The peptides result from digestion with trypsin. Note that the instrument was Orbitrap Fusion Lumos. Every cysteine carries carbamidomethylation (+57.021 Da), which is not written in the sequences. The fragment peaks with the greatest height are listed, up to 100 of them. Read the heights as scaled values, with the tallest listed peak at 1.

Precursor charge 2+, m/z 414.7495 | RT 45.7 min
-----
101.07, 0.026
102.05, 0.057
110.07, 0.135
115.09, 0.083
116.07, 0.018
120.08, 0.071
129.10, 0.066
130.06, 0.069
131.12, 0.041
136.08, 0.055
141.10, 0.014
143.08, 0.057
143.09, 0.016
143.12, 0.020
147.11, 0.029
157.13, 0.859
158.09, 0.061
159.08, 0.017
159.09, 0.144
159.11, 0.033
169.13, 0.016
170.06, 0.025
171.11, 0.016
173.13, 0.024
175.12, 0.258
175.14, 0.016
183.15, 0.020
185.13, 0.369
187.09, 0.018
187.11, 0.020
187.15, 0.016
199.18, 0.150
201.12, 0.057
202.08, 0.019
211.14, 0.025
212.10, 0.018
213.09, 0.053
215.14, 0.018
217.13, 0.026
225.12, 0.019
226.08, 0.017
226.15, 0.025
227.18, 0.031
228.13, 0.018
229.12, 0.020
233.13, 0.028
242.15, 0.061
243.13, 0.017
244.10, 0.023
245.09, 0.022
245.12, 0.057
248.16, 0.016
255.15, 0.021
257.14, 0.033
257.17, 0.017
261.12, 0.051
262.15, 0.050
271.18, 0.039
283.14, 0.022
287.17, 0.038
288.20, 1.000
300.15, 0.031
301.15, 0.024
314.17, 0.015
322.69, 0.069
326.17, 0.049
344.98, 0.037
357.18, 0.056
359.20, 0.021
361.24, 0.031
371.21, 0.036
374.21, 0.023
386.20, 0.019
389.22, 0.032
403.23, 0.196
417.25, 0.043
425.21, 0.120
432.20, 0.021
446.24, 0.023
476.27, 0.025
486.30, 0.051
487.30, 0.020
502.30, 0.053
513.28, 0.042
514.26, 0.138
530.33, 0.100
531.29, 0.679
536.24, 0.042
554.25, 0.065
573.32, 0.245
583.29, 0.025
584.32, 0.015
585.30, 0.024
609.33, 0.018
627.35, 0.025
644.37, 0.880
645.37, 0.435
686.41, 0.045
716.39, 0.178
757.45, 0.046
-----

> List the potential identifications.
ALIQDIR - probable, 95%

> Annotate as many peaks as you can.
imm Q 101.07
a2 157.13
y1-NH3 158.09
y1 175.12
b2 185.13
int(LI-CO) 199.18
int(DI-CO) 201.12
int(LI) 227.18
int(DI) 229.12
int(IQ) 242.15
y4-H2O 2+ 257.14
y2-NH3 271.18
y2 288.20
y5-NH3 2+ 314.17
y5 2+ 322.69
int(IQD) 357.18
y3-NH3 386.20
y3 403.23
y4-H2O 513.28
y4-NH3 514.26
y4 531.29
y5-NH3 627.35
y5 644.37
y6 757.45
Further peaks fit a co-eluting peptide: AALPDLTK (2+), giving b2 143.08, y1 147.11, y2 248.16, y3 361.24, y4 476.27, y5 573.32, y6 686.41